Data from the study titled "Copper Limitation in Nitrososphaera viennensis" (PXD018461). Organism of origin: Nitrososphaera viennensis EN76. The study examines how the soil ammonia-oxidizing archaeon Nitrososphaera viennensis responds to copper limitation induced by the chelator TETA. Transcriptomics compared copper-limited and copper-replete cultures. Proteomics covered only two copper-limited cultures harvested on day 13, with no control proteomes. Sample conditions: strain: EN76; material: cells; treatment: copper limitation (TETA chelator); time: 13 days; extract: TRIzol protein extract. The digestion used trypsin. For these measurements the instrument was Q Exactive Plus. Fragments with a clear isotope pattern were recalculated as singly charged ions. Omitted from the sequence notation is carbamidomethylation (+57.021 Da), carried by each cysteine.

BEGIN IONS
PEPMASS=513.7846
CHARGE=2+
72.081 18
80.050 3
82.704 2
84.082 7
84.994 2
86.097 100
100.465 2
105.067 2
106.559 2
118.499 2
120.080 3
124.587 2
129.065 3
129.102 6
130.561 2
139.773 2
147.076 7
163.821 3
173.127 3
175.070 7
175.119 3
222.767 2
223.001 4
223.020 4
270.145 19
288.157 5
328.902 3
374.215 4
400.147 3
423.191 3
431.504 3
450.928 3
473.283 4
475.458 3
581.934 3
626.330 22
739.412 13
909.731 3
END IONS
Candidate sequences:
- SSLLGFAGFK | 0.90
Theoretical neutral mass: 1025.5546 Da; Error: +0.1 ppm; Matched intensity: 68%; Bonds covered: 3 of 9; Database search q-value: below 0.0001; Protein match: 50S ribosomal protein L3 (rpl3p, A0A060HGI5); Position in protein: 40-49; Protein's organism: Nitrososphaera viennensis; Observed mass: 1025.555 Da; Order not shown by the fragments: G5-K10
Annotated peaks: 84.08: immonium K-NH3 | 86.10: immonium L/I | 120.08: immonium F | 129.07: internal AG | 129.10: y1-H2O | 147.08: a2 | 175.07: b2 | 270.15: b3-H2O | 288.16: b3 | 626.33: y6 | 739.41: y7